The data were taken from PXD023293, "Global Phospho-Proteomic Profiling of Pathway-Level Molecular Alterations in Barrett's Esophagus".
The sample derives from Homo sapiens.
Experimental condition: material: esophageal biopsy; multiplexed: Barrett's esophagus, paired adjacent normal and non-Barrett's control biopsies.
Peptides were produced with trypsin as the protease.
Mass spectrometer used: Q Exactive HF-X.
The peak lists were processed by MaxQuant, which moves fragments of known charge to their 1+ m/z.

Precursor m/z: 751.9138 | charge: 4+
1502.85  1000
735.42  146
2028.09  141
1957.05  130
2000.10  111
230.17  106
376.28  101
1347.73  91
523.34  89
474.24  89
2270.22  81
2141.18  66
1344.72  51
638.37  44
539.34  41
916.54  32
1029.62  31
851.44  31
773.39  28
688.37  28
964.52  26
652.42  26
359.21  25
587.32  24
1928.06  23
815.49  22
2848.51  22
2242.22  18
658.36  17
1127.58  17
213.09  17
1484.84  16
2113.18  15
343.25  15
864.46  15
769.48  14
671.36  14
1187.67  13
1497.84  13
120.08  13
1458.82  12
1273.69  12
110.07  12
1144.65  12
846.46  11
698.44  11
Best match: [TMT6plex]-IAEDDGK[TMT6plex]PRPAFSNALEPDFK[TMT6plex]
Estimated confidence: 99%
Mods: a TMT 6/10/11-plex tag on the N-terminus, a TMT 6/10/11-plex tag on K7 and a TMT 6/10/11-plex tag on K21; Theoretical neutral mass: 3003.6274 Da; Residues whose order the peaks leave open: A2-D4, G6-K7, P8-N14
Annotated peaks:
1502.85  1000 (unassigned)
735.42  146 (y4)
2028.09  141 (b15)
1957.05  130 (b14)
2000.10  111 (a15)
230.17  106 (cleaved tag)
376.28  101 (y1)
1347.73  91 (unassigned)
523.34  89 (y2)
474.24  89 (unassigned)
2270.22  81 (b17)
2141.18  66 (b16)
1344.72  51 (unassigned)
638.37  44 (y3)
539.34  41 (unassigned)
916.54  32 (unassigned)
1029.62  31 (unassigned)
851.44  31 (unassigned)
773.39  28 (b5)
688.37  28 (unassigned)
964.52  26 (unassigned)
652.42  26 (unassigned)
359.21  25 (y4-H2O++)
587.32  24 (unassigned)
1928.06  23 (unassigned)
815.49  22 (unassigned)
2848.51  22 (unassigned)
2242.22  18 (a17)
658.36  17 (b4)
1127.58  17 (unassigned)
213.09  17 (unassigned)
1484.84  16 (unassigned)
2113.18  15 (a16)
343.25  15 (b1)
864.46  15 (y5)
769.48  14 (unassigned)
671.36  14 (unassigned)
1187.67  13 (b7)
1497.84  13 (unassigned)
120.08  13 (imm. F)
1458.82  12 (unassigned)
1273.69  12 (unassigned)
110.07  12 (unassigned)
1144.65  12 (unassigned)
846.46  11 (y5-H2O)
698.44  11 (unassigned)